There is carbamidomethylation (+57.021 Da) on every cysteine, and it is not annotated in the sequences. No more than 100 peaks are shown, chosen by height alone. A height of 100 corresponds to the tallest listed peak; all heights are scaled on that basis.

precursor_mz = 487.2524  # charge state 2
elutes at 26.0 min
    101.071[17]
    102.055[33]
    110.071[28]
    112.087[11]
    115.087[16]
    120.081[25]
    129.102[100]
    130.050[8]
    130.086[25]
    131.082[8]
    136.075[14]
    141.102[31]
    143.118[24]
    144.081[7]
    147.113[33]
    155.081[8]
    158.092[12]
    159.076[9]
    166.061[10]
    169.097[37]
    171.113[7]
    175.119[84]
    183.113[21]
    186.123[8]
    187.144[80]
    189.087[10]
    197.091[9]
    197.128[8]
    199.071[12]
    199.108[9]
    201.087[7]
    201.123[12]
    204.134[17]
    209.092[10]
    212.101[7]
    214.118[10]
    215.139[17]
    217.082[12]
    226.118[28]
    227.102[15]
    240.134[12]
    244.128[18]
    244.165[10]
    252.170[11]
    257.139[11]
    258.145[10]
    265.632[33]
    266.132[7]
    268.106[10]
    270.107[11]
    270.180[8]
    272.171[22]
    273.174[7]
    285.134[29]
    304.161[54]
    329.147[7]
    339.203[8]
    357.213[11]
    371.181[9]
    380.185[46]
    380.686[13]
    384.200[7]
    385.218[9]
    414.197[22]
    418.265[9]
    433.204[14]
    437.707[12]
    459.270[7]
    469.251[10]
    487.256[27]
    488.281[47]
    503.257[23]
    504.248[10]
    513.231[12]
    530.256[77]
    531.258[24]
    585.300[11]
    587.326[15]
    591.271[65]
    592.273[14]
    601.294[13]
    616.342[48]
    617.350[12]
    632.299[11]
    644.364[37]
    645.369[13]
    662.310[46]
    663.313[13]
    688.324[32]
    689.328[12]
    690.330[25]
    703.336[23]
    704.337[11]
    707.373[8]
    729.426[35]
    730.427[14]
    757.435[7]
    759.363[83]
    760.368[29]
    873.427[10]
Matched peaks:
175.119 y1 +R
304.161 y2 +E
433.204 y3 +E
591.271 y5 +SA
662.310 y6 +A
759.363 y7 +P
380.185 y7^2
215.139 b2 +TL
158.092 y1-NH3
371.181 y7-H2O^2
197.128 b2-H2O
187.144 a2
102.055 imm E
112.087 imm R-NH3
380.686 y7^2 iso1
592.273 y5 iso1
663.313 y6 iso1
760.368 y7 iso1
ID: TLPASAEER
Probability: 99%
PTMs: none; Formula: C40H68N12O16; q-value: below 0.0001; Observed mass: 972.490 Da

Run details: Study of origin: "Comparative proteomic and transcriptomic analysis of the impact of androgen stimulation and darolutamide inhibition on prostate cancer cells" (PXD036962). Sample: Homo sapiens. Recorded for this sample: strain: VCaP; material: prostate cancer cell line. Proteins were cut into peptides with trypsin. Data were collected with HCD fragmentation on Q Exactive Plus.